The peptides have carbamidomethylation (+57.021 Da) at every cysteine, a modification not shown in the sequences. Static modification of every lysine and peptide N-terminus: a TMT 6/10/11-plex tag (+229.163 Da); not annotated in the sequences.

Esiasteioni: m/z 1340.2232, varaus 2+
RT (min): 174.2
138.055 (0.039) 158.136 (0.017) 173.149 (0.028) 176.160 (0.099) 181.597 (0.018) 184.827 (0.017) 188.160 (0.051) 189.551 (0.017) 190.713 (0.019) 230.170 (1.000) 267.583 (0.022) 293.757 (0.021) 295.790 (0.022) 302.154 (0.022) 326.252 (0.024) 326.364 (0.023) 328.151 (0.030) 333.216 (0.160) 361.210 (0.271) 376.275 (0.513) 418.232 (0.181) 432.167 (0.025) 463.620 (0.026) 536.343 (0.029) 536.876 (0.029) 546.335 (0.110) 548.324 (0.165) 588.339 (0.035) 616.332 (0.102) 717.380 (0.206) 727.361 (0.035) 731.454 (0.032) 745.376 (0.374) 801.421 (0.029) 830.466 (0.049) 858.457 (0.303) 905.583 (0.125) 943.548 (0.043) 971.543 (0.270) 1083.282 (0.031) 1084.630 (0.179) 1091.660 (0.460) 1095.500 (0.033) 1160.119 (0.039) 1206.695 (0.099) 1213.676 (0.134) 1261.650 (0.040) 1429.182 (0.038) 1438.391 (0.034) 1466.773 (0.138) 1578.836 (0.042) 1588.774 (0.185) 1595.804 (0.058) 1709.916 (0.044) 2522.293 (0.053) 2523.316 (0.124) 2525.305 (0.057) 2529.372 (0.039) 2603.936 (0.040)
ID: MGPTELLIEMEDWKGDK
How sure: very high
Alternative assignments: none
Molecular formula: C111[13C]12H198N23[15N]3O35S2 | Monoisotopic mass: 2678.4268 Da | Precursor error: +1.9 ppm | Explained intensity: 80% | Neutral mass: 2678.432 Da
Peaks accounted for:
mz,ion
230.170,intact tag
376.275,y1
1091.660,y5
745.376,b5
858.457,b6
361.210,b1
971.543,b7
717.380,a5
1588.774,b12
418.232,b2
1084.630,b8
548.324,y3
333.216,a1
1466.773,y8
1213.676,b9
905.583,y4
616.332,b4
1206.695,y6
1595.804,y9
830.466,a6
943.548,a7
1160.119,y16++
588.339,a4
727.361,b5-H2O
328.151,int(PTE)

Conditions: The sample analysed here came from Homo sapiens. Conditions of this sample: material: lung tissue; clinical group: never-smoker lung adenocarcinoma without EGFR or ALK alteration; extract: tryptic peptides, high-pH reversed-phase fraction, global proteome; fraction: 22. Enzyme: trypsin. MS/MS on Q Exactive, fragmentation by HCD.